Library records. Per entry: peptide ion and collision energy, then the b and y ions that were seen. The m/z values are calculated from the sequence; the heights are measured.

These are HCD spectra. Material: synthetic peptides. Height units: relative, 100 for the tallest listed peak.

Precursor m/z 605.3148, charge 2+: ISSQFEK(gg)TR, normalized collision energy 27
[548.7727, 100] [y8++]
[175.1190, 59] [y1]
[794.4155, 52] [y5]
[505.2567, 37] [y7++]
[647.3471, 34] [y4]
[1009.5061, 28] [y7]
[1096.5382, 24] [y8]
[201.1234, 16] [b2]
[518.3045, 15] [y3]
[922.4741, 13] [y6]
[276.1666, 10] [y2]
[416.2140, 5] [b4]
[461.7407, 5] [y6++]
[563.2824, 3] [b5]
[397.7114, 2] [y5++]
[934.4629, 2] [b7]
[692.3250, 1] [b6]

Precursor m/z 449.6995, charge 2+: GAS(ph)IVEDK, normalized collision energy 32
[490.2508, 100] [y4]
[262.1397, 57] [y2]
[391.1823, 29] [y3]
[147.1128, 20] [y1]
[603.3348, 19] [y5]
[129.0659, 17] [b2]
[296.0642, 8] [b3]
[770.3332, 6] [y6]
[245.6290, 2] [y4++]

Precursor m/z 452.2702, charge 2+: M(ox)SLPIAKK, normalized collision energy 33
[556.3817, 100] [y5]
[235.0747, 42] [b2]
[147.1128, 38] [y1]
[348.1588, 27] [b3]
[275.2078, 22] [y2]
[346.2449, 22] [y3]
[756.4978, 17] [y7]
[278.6945, 14] [y5++]
[669.4658, 14] [y6]
[459.3289, 6] [y4]

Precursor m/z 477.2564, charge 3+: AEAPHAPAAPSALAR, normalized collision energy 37
[517.3093, 100] [y5]
[614.3621, 64] [y6]
[307.6847, 35] [y6++]
[430.2773, 33] [y4]
[577.2729, 31] [b6]
[853.4890, 24] [y9]
[175.1190, 20] [y1]
[201.0870, 20] [b2]
[745.3628, 19] [b8]
[506.2358, 18] [b5]
[359.2401, 13] [y3]
[816.3999, 9] [b9]
[246.1561, 7] [y2]
[924.5261, 7] [y10]
[685.3992, 6] [y7]
[674.3256, 5] [b7]
[756.4363, 5] [y8]
[272.1241, 4] [b3]
[289.1401, 2] [b6++]
[343.2032, 2] [y7++]
[1061.5851, 2] [y11]
[253.6215, 1] [b5++]
[369.1768, 1] [b4]